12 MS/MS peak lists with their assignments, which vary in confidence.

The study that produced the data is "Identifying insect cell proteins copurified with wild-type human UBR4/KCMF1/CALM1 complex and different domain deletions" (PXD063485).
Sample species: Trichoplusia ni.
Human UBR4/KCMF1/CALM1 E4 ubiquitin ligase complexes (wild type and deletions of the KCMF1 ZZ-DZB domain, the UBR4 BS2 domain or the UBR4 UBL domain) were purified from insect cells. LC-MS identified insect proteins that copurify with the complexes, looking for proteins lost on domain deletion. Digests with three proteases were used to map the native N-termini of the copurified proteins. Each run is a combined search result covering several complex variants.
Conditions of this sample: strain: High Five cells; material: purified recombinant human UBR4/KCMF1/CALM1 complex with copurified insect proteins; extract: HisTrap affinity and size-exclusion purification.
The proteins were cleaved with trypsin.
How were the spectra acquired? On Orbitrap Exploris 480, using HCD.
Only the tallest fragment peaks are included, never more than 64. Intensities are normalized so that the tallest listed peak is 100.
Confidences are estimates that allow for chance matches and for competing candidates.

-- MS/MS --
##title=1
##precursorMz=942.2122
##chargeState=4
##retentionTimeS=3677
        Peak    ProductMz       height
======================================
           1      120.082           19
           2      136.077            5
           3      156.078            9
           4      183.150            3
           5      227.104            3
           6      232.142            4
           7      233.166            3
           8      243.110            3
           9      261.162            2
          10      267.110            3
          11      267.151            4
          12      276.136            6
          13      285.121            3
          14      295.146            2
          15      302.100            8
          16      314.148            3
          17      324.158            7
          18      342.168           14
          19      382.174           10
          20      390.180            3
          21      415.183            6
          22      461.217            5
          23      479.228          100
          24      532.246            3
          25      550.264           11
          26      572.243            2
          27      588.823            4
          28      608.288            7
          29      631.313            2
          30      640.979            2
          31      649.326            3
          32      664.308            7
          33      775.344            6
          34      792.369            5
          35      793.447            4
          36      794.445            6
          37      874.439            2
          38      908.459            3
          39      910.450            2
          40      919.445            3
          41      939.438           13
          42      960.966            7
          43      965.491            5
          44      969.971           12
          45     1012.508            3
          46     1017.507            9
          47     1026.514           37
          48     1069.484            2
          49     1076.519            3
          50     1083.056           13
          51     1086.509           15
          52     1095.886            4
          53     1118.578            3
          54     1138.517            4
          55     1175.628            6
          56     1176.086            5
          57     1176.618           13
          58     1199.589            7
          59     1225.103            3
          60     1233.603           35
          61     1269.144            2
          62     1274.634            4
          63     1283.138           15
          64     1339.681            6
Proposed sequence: LSYGEVKMDDGQVRTASTIIADDVIFFQNAPPEH at M+2
Conf.: very high, 99%
Formula: C166H255N43O55S | Calculated monoisotopic mass: 3762.8199 Da | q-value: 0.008 | Residues the ladder does not order: L1-V6, K7-M8, G11-S17
Fragment matches: y1 = 156.078 | y2 = 285.121 | y3 = 382.174 | y4 = 479.228 | y5 = 550.264 | y6 = 664.308 | y7 = 792.369 | y8 = 939.438 | y9 = 1086.509 | y10 = 1199.589 | b6 = 649.326 | b8 = 908.459 | b10 = 1138.517 | b17(2+) = 919.445 | b18(2+) = 969.971 | b19(2+) = 1026.514 | b20(2+) = 1083.056 | b21(2+) = 1118.578 | b22(2+) = 1176.086 | b23(2+) = 1233.603 | b24(2+) = 1283.138 | b25(2+) = 1339.681 | b30(3+) = 1095.886 | y2-H2O = 267.110 | y4-H2O = 461.217 | y7-NH3 = 775.344 | y9-NH3 = 1069.484 | b5-H2O = 532.246 | b6-H2O = 631.313 | b17-H2O(2+) = 910.450 | b18-H2O(2+) = 960.966 | b19-H2O(2+) = 1017.507 | b24-NH3(2+) = 1274.634 | internal PE = 227.104 | internal IF-CO = 233.166 | internal QN = 243.110 | internal IF = 261.162 | internal FF-CO = 267.151 | internal FQ = 276.136 | internal FF = 295.146 | internal ADD = 302.100 | internal QNA = 314.148 | internal PPE = 324.158 | internal FQN = 390.180 | internal IADD = 415.183 | imm F = 120.082 | imm Y = 136.077

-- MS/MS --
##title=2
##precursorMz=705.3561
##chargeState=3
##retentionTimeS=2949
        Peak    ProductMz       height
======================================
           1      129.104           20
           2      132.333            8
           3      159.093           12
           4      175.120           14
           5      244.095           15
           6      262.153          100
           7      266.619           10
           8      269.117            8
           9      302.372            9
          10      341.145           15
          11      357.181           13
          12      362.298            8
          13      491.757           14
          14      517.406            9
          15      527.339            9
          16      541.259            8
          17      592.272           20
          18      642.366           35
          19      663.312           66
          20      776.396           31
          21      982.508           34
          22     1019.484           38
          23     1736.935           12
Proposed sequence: KVWLDPNEINEIANTN(deam)SR
Conf.: high, 95%
Formula: C91H144N26O32 | Calculated monoisotopic mass: 2113.0440 Da | Residues the ladder does not order: K1-L4, P6-E8, N10-E11, N14-N16
Fragment matches: y1 = 175.120 | y2 = 262.153 | y5 = 592.272 | y6 = 663.312 | y7 = 776.396 | y9 = 1019.484 | b4 = 527.339 | b5 = 642.366 | b8 = 982.508 | b8(2+) = 491.757 | internal NE = 244.095 | internal PNE = 341.145 | internal NEI = 357.181 | imm W = 159.093

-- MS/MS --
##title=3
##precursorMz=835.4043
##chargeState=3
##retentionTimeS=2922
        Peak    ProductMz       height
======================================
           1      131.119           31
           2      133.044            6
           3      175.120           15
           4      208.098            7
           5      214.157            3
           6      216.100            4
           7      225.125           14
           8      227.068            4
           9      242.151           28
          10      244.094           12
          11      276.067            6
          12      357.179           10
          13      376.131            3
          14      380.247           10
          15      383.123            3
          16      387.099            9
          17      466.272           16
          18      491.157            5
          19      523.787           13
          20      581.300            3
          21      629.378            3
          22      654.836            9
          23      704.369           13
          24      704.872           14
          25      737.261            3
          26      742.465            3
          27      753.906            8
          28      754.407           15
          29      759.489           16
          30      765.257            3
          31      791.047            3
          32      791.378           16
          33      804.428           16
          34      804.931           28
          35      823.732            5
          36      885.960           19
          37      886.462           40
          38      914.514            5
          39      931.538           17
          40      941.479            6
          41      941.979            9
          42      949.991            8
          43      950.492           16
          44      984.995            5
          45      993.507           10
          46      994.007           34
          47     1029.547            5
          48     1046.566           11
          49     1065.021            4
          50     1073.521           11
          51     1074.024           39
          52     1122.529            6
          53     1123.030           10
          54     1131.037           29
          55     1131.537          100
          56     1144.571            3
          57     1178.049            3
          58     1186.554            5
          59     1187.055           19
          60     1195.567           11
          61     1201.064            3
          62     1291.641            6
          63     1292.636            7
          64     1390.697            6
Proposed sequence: IQDC(cam)SQYTVVFDDGDITTLRR at M+2
Conf.: very high, 99%
Formula: C106H168N30O38S | Calculated monoisotopic mass: 2501.1857 Da | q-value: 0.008 | Residues the ladder does not order: I1-Q2, G14-D15, I16-R20
Fragment matches: y1 = 175.120 | y6 = 759.489 | y6(2+) = 380.247 | y8 = 931.538 | y8(2+) = 466.272 | y9 = 1046.566 | y9(2+) = 523.787 | y10(2+) = 581.300 | y11(2+) = 654.836 | y12(2+) = 704.369 | y13(2+) = 753.906 | y14(2+) = 804.428 | y15(2+) = 885.960 | y16(2+) = 949.991 | y17(2+) = 993.507 | y18(2+) = 1073.521 | y19(2+) = 1131.037 | b2 = 242.151 | b3 = 357.179 | y5-NH3 = 629.378 | y6-NH3 = 742.465 | y8-NH3 = 914.514 | y9-NH3 = 1029.547 | y10-NH3 = 1144.571 | y11-NH3 = 1291.641 | y12-NH3 = 1390.697 | y16-NH3(2+) = 941.479 | y17-NH3(2+) = 984.995 | y19-NH3(2+) = 1122.529 | y20-NH3(2+) = 1186.554 | b2-NH3 = 225.125 | a2 = 214.157 | internal SQ = 216.100 | internal QD = 244.094 | internal DC(cam) = 276.067 | internal C(cam)SQ = 376.131 | internal QDC(cam)S = 491.157 | imm C(cam) = 133.044 | y12(2+) iso1 = 704.872 | y13(2+) iso1 = 754.407 | y14(2+) iso1 = 804.931 | y15(2+) iso1 = 886.462 | y16-NH3(2+) iso1 = 941.979 | y16(2+) iso1 = 950.492 | y17(2+) iso1 = 994.007 | y18(2+) iso1 = 1074.024 | y19-NH3(2+) iso1 = 1123.030 | y19(2+) iso1 = 1131.537 | y20-NH3(2+) iso1 = 1187.055 | y11-NH3 iso1 = 1292.636

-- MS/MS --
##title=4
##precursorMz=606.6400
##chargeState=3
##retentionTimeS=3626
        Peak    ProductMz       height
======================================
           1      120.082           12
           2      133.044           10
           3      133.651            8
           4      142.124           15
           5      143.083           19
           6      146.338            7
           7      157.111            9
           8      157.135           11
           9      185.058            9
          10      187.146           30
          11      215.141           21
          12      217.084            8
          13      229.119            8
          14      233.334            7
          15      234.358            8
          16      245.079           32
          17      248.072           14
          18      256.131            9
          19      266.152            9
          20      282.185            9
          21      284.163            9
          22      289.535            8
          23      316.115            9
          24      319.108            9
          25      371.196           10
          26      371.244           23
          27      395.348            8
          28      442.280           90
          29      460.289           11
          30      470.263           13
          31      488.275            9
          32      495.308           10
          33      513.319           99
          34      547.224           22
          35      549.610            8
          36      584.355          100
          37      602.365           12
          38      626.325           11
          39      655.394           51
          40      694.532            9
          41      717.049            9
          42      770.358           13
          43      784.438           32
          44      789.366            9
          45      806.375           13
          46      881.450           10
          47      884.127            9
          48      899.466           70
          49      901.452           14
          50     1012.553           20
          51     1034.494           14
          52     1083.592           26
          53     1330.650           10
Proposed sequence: no peptide assigned

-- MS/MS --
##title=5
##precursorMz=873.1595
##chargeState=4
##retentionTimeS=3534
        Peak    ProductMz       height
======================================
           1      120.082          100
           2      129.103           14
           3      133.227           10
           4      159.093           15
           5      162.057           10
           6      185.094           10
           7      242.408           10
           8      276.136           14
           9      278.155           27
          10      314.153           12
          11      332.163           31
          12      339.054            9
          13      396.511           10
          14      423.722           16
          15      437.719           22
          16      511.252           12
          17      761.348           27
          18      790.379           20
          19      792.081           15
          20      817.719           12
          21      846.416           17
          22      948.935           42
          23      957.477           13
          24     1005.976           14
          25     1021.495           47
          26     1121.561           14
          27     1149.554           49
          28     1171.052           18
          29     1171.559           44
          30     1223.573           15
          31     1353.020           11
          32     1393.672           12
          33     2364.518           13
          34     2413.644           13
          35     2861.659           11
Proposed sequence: FRC(cam)PEALFQPSFLGMEAN(deam)GIHETTYNSIMK
Conf.: high, 85%
Formula: C155H233N39O47S3 | Calculated monoisotopic mass: 3488.6203 Da | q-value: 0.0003 | Residues the ladder does not order: F1-A6, P10-L13, G14-E16, A17-N18, G19-I20, H21-E22, T23-I28, M29-K30
Fragment matches: y2 = 278.155 | y8 = 957.477 | y10 = 1223.573 | y12 = 1393.672 | y14(2+) = 790.379 | y17(2+) = 948.935 | y21(2+) = 1171.052 | b6 = 761.348 | b7(2+) = 437.719 | b8 = 1021.495 | b8(2+) = 511.252 | b9 = 1149.554 | y1-H2O = 129.103 | a9 = 1121.561 | internal PS = 185.094 | internal FQ = 276.136 | internal PSF-H2O = 314.153 | internal PSF = 332.163 | imm F = 120.082 | y21(2+) iso1 = 1171.559

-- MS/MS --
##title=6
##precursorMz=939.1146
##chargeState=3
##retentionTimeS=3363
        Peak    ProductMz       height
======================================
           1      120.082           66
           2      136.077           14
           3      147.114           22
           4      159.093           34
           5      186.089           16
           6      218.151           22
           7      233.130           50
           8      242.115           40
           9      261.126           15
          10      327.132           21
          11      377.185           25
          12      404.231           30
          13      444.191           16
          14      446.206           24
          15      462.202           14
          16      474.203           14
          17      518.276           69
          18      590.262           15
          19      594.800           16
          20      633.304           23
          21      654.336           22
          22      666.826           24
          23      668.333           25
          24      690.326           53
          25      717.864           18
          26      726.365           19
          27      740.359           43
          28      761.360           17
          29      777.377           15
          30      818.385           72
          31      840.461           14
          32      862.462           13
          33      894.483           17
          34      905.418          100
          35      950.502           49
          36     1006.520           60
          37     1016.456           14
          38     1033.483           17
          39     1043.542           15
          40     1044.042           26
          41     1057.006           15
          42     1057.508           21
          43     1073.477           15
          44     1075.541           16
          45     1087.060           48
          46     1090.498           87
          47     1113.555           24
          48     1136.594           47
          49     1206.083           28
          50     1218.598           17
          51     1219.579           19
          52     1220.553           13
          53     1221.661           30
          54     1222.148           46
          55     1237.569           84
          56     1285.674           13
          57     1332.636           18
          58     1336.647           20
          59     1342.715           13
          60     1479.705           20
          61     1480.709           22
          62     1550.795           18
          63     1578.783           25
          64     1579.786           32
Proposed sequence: SGPYGQLFRPDNFVFGQSGAGN(deam)NWAK
Conf.: high, 95%
Formula: C128H179N35O38 | Calculated monoisotopic mass: 2814.3150 Da | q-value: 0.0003 | Residues the ladder does not order: S1-P3, F8-R9, P10-D11
Fragment matches: y1 = 147.114 | y2 = 218.151 | y3 = 404.231 | y4 = 518.276 | y5 = 633.304 | y6 = 690.326 | y7 = 761.360 | y8 = 818.385 | y9 = 905.418 | y10 = 1033.483 | y11 = 1090.498 | y12 = 1237.569 | y13 = 1336.647 | y19(2+) = 1057.006 | y20(2+) = 1113.555 | y22(2+) = 1206.083 | b3 = 242.115 | b5 = 462.202 | b6 = 590.262 | b9 = 1006.520 | b11 = 1218.598 | b12 = 1332.636 | b12(2+) = 666.826 | b13 = 1479.705 | b13(2+) = 740.359 | b14 = 1578.783 | y10-NH3 = 1016.456 | y11-NH3 = 1073.477 | y12-NH3 = 1220.553 | b5-H2O = 444.191 | a14 = 1550.795 | internal GQ = 186.089 | internal PY-CO = 233.130 | internal PY = 261.126 | internal PDN = 327.132 | internal PYGQ = 446.206 | internal PDNF = 474.203 | imm F = 120.082 | imm Y = 136.077 | imm W = 159.093 | y19(2+) iso1 = 1057.508 | b13 iso1 = 1480.709 | b14 iso1 = 1579.786

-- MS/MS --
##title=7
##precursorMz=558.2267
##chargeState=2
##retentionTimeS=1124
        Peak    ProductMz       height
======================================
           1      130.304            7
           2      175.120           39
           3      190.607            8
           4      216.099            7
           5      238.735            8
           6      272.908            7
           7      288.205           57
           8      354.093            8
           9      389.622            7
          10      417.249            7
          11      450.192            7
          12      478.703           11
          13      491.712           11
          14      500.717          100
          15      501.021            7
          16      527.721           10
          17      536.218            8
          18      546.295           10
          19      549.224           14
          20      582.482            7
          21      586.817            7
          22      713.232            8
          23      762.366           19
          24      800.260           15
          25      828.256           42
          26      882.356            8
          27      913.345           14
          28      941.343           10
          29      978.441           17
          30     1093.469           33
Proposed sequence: DTDSEEEIR with a sodium ion in place of a proton (+21.982 Da) (unlocalised)
Conf.: high, 90%
Fragment matches: y1 = 175.120 | y2 = 288.205 | y3 = 417.249 | y4 = 546.295 | y6 = 762.366 | y8 = 978.441 | b3 = 354.093 | b7 = 828.256 | b8 = 941.343 | a7 = 800.260 | a8 = 913.345 | parent-H2O(2+) = 549.224

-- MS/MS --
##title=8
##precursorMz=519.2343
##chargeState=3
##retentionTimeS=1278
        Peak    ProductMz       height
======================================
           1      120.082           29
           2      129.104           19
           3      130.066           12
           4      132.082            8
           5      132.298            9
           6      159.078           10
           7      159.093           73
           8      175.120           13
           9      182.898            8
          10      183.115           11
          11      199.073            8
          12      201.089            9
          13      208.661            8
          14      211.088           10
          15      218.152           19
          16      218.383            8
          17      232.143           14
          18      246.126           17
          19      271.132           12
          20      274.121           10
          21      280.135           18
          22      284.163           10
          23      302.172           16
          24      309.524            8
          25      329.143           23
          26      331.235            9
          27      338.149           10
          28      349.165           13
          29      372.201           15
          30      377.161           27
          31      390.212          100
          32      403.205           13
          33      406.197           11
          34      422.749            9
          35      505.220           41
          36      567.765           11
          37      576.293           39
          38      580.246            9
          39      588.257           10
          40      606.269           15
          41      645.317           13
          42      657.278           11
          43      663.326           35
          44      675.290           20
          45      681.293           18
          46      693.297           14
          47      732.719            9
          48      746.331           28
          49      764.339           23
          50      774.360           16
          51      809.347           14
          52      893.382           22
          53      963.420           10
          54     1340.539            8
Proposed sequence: (pyro)-EAGHQTSAESWGTGR
Conf.: moderate, 70%
Fragment matches: y1 = 175.120 | y2 = 232.143 | y4 = 390.212 | y5 = 576.293 | y6 = 663.326 | b4 = 377.161 | b5 = 505.220 | b6 = 606.269 | b7 = 693.297 | b8 = 764.339 | b9 = 893.382 | y4-H2O = 372.201 | y5-NH3(2+) = 280.135 | y6-H2O = 645.317 | y7-H2O = 774.360 | b6-H2O = 588.257 | b7-H2O = 675.290 | b7-H2O(2+) = 338.149 | b8-H2O = 746.331 | a4 = 349.165 | internal SA = 159.078 | internal AE = 201.089 | internal SW-CO = 246.126 | internal SW = 274.121 | imm W = 159.093

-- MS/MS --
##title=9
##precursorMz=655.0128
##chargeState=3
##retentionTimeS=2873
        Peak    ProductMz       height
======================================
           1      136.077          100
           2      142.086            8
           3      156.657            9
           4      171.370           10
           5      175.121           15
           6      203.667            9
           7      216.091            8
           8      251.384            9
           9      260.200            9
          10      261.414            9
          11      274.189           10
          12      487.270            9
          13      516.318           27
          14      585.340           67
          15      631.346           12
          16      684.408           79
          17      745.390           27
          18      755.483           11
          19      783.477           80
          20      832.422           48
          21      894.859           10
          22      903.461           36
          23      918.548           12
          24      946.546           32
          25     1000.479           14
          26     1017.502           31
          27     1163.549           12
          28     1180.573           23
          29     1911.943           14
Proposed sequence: SRIIDVVYNASNN(deam)ELVR
Conf.: high, 95%
Formula: C84H139N25O29 | Calculated monoisotopic mass: 1962.0171 Da | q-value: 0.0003 | Residues the ladder does not order: S1-D5, E14-L15
Fragment matches: y1 = 175.121 | y2 = 274.189 | y4 = 516.318 | y5 = 631.346 | y6 = 745.390 | y7 = 832.422 | y8 = 903.461 | y9 = 1017.502 | y10 = 1180.573 | b5 = 585.340 | b6 = 684.408 | b7 = 783.477 | b8 = 946.546 | y9-NH3 = 1000.479 | y10-NH3 = 1163.549 | a7 = 755.483 | a8 = 918.548 | imm Y = 136.077

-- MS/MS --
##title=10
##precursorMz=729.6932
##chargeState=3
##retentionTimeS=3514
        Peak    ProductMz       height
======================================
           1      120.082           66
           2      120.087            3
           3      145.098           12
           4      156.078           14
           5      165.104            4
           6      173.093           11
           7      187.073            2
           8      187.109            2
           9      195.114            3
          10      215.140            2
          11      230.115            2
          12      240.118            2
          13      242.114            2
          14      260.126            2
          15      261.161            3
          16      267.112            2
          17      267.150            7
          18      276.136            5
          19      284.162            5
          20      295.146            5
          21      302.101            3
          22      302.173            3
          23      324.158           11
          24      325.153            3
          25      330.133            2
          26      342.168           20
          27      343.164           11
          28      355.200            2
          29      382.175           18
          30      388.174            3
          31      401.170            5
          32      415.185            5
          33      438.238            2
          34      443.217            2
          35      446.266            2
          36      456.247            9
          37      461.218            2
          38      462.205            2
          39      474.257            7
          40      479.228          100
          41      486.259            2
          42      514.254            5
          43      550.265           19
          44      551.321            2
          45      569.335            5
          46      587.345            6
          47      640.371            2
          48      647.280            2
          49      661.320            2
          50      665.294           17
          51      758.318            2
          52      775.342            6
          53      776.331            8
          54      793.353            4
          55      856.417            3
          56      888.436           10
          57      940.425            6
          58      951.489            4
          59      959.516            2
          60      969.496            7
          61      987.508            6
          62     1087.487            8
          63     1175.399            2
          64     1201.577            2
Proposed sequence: TASTIIADDVIFFQN(deam)APPEH
Conf.: very high, 99%
Formula: C99H147N23O33 | Calculated monoisotopic mass: 2186.0532 Da | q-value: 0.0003 | Residues the ladder does not order: T1-A2, T4-I5, A7-D9, P18-E19
Fragment matches: y1 = 156.078 | y3 = 382.175 | y4 = 479.228 | y4(2+) = 240.118 | y5 = 550.265 | y6 = 665.294 | y7 = 793.353 | y8 = 940.425 | y9 = 1087.487 | b2 = 173.093 | b3 = 260.126 | b5 = 474.257 | b6 = 587.345 | b9 = 888.436 | b10 = 987.508 | y2-H2O = 267.112 | y4-H2O = 461.218 | y6-H2O = 647.280 | y7-H2O = 775.342 | y7-NH3 = 776.331 | y7-H2O(2+) = 388.174 | y8-NH3(2+) = 462.205 | b3-H2O = 242.114 | b4-H2O = 343.164 | b5-H2O = 456.247 | b6-H2O = 569.335 | b7-H2O = 640.371 | b10-H2O = 969.496 | a2 = 145.098 | a5 = 446.266 | a10 = 959.516 | internal AD = 187.073 | internal PP = 195.114 | internal TI = 215.140 | internal IF = 261.161 | internal FF-CO = 267.150 | internal FQ = 276.136 | internal STI-H2O = 284.162 | internal FF = 295.146 | internal ADD = 302.101 | internal STI = 302.173 | internal PPE = 324.158 | internal DDV = 330.133 | internal ADDV = 401.170 | internal IADD = 415.185 | internal DDVI = 443.217 | imm F = 120.082

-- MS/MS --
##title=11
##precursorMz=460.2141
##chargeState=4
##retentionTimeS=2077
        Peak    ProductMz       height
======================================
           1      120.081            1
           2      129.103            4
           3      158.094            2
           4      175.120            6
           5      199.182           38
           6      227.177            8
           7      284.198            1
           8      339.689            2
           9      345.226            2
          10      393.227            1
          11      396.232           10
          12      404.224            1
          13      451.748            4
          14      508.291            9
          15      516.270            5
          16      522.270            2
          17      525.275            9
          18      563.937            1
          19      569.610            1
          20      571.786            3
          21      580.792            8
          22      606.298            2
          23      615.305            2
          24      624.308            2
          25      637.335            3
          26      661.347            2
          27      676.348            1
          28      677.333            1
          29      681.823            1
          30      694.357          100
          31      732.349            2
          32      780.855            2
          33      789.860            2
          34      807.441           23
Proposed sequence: MKDTDSEEE(-h2o)IREAFR
Conf.: moderate, 80%
Fragment matches: y1 = 175.120 | y3 = 393.227 | y4 = 522.270 | y5(2+) = 339.689 | y6(2+) = 396.232 | y7(2+) = 451.748 | y8(2+) = 516.270 | y9(2+) = 580.792 | y10(2+) = 624.308 | y11(2+) = 681.823 | y12(2+) = 732.349 | y13(2+) = 789.860 | y14(3+) = 569.610 | y1-NH3 = 158.094 | y5-NH3 = 661.347 | y9-H2O(2+) = 571.786 | y10-H2O(2+) = 615.305 | y13-H2O(2+) = 780.855 | imm F = 120.081

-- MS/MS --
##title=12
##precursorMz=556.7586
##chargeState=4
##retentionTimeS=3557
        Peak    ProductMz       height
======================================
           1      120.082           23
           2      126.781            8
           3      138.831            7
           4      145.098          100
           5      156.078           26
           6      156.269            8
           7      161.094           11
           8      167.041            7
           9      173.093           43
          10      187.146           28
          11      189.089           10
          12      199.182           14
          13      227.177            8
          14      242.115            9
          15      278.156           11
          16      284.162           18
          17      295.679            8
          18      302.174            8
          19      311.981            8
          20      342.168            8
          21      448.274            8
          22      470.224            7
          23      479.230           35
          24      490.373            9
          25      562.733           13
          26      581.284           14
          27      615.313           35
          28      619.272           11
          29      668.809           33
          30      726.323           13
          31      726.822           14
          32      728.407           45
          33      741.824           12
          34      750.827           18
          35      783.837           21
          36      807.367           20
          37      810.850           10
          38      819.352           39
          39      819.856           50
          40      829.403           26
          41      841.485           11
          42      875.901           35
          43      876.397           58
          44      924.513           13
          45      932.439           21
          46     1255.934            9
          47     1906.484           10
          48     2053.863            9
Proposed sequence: unknown